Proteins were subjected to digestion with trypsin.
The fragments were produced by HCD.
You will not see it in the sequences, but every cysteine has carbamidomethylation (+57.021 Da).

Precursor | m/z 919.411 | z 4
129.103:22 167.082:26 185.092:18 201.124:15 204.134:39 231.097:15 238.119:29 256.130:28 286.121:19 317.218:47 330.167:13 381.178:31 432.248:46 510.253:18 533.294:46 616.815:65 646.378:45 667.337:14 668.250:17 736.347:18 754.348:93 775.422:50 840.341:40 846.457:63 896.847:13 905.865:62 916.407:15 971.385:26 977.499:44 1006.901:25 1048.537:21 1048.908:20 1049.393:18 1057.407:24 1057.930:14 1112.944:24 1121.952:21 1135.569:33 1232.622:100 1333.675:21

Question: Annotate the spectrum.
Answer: 204.134 (y2), 317.218 (y3), 432.248 (y4), 533.294 (y5), 646.378 (y6), 775.422 (y7), 846.457 (y8), 977.499 (y9), 1048.537 (y10), 1135.569 (y11), 1232.622 (y12), 616.815 (y12++), 1333.675 (y13), 667.337 (y13++), 754.348 (b8), 510.253 (b11++), 840.341 (b17++), 905.865 (b18++), 971.385 (b19++), 1006.901 (b20++), 1121.952 (b22++), 129.103 (y1-H2O), 736.347 (b8-H2O), 1048.908 (b21-NH3++), 1112.944 (b22-H2O++), 167.082 (int(PS-H2O)), 185.092 (int(PS)), 201.124 (int(VT)), 231.097 (int(TE)), 238.119 (int(SAP-H2O)), 256.130 (int(SAP)), 330.167 (int(TEV)), 381.178 (int(PPAD))

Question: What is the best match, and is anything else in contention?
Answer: KGADHSSAPPADGDDEEMMATEVTPSAMAELTDLGK
Probability correct: 0.99
Other possibilities: none found